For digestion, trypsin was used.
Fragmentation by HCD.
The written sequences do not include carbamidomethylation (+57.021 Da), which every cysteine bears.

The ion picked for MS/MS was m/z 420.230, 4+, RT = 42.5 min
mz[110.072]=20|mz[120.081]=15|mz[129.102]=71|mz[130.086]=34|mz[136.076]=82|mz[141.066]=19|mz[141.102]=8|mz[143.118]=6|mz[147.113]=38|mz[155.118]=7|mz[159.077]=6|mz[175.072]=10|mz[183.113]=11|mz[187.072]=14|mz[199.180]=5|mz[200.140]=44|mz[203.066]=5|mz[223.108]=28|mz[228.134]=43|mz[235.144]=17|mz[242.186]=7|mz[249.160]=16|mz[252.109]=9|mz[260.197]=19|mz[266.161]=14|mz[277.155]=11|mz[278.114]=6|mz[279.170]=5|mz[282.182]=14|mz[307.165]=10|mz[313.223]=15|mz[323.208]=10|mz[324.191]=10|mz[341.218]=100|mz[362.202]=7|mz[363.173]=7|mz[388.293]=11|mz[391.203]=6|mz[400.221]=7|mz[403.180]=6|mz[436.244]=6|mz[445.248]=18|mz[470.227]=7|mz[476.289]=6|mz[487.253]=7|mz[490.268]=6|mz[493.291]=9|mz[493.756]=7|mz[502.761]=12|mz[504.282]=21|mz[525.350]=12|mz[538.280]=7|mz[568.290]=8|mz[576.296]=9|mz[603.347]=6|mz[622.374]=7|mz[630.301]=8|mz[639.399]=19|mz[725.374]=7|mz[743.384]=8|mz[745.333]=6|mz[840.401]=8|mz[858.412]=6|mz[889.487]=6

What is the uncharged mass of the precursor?
1676.891 Da, calculated as (m/z − 1.00728) × 4.

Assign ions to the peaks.
- y1, 147.113
- y2, 260.197
- y3, 388.293
- y4, 525.350
- y5, 639.399
- y7, 889.487
- y7++, 445.248
- y8++, 502.761
- y9++, 538.280
- b2, 228.134
- b3, 341.218
- b4, 504.282
- b5, 603.347
- y1-H2O, 129.102
- y1-NH3, 130.086
- y2-H2O, 242.186
- y5-NH3, 622.374
- y7-H2O++, 436.244
- y8-H2O++, 493.756
- b3-H2O, 323.208
- b3-NH3, 324.191
- b4-NH3, 487.253
- a2, 200.140
- a3, 313.223
- a4, 476.289
- int. AD-CO, 159.077
- int. DS-CO, 175.072
- int. AD, 187.072
- int. DS, 203.066
- int. LY-CO, 249.160
- int. NH, 252.109
- int. HK, 266.161
- int. LY, 277.155
- int. YN, 278.114
- int. NHKI, 493.291
- imm(H), 110.072
- imm(Y), 136.076

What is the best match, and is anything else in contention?
- NLLYVADSYNHKIK, probability 0.99